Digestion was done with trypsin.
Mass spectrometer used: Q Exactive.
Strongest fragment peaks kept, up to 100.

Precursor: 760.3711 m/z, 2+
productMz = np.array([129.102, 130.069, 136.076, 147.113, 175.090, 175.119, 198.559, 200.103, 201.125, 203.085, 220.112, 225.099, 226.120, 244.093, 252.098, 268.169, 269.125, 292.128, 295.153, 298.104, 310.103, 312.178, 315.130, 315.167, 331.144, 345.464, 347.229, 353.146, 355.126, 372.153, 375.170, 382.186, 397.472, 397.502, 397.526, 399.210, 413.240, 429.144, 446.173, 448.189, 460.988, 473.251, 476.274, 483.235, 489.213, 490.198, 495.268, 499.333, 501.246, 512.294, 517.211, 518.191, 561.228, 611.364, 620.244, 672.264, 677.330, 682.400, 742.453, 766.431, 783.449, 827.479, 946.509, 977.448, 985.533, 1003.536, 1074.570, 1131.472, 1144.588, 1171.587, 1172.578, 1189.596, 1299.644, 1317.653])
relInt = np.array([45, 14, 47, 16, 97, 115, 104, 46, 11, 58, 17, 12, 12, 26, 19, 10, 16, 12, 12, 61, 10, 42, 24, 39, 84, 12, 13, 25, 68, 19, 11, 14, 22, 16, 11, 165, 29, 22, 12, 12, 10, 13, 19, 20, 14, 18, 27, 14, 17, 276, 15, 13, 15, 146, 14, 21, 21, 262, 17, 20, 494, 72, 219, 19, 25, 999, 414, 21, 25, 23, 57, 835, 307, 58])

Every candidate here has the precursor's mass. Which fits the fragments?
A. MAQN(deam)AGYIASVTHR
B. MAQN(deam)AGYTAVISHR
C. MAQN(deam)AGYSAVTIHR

Answer: B
Matches (b and y ions) = 13 for A, 16 for B and 12 for C.

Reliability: 99%
Ions assigned:
- Y immonium, 136.076
- a2, 175.090
- y1, 175.119
- internal AQ, 200.103
- internal IS, 201.125
- b2, 203.085
- internal SH, 225.099
- internal QN(deam), 244.093
- internal AGY, 292.128
- y2-NH3, 295.153
- y2, 312.178
- internal AQN(deam), 315.130
- b3, 331.144
- internal QN(deam)AG, 372.153
- y3-NH3, 382.186
- y3, 399.210
- b4-NH3, 429.144
- b4, 446.173
- a5, 489.213
- y4-NH3, 495.268
- y4, 512.294
- b5, 517.211
- y5, 611.364
- y6, 682.400
- y7, 783.449
- y8, 946.509
- y9, 1003.536
- y10, 1074.570
- y11-H2O, 1171.587
- y11-NH3, 1172.578
- y11, 1189.596
- y12-H2O, 1299.644
- y12, 1317.653